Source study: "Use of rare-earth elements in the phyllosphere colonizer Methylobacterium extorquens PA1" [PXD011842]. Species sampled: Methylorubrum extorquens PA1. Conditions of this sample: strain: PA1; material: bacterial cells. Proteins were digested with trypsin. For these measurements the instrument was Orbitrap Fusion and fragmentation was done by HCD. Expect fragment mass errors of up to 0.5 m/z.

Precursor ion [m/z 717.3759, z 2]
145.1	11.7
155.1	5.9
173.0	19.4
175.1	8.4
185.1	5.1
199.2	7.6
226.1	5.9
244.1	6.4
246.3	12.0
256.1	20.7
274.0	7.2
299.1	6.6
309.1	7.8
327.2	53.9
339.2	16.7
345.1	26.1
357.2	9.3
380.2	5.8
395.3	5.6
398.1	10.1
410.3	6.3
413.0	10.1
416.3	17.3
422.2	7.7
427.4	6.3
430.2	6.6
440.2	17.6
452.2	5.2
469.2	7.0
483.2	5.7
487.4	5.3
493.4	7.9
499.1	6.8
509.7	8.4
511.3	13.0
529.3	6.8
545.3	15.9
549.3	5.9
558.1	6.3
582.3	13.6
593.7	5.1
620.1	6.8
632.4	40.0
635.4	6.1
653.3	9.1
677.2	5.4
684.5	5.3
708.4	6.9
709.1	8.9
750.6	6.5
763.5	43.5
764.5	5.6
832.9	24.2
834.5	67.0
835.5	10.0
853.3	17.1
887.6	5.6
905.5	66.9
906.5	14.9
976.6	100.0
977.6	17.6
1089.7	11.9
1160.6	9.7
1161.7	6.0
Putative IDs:
1) TATAIAAAMSEGLAR (0.99)
Mods: none
Theoretical neutral mass: 1432.7344 Da
Error: +2.0 ppm
Explained intensity: 69%
Backbone bonds with an ion: 11 of 14
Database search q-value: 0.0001
Protein match: Gamma-glutamyl phosphate reductase (proA, A9W6Q2)
Position in protein: 169-183
Taxon: Methylorubrum extorquens
Order not shown by the fragments: T1-A2, G12-A14
Interpreted peaks:
| m/z | ion |
|---|---|
| 976.6 | y10 |
| 834.5 | y8 |
| 905.5 | y9 |
| 327.2 | b4-H2O |
| 763.5 | y7 |
| 632.4 | y6 |
| 345.1 | b4 |
| 256.1 | b3-H2O |
| 173.0 | b2 |
| 440.2 | b5-H2O |
| 977.6 | y10 M+1 |
| 416.3 | y4 |
| 545.3 | y5 |
| 906.5 | y9 M+1 |
| 582.3 | b7-H2O |
| 511.3 | b6-H2O |
| 246.3 | y2 or a3 |
| 1089.7 | y11 |
| 145.1 | a2 |
| 835.5 | y8 M+1 |
| 1160.6 | y12 |
| 175.1 | y1 |
| 529.3 | b6 |
| 1161.7 | y12 M+1 |
| 155.1 | b2-H2O |
| 764.5 | y7 M+1 |
| 887.6 | y9-H2O |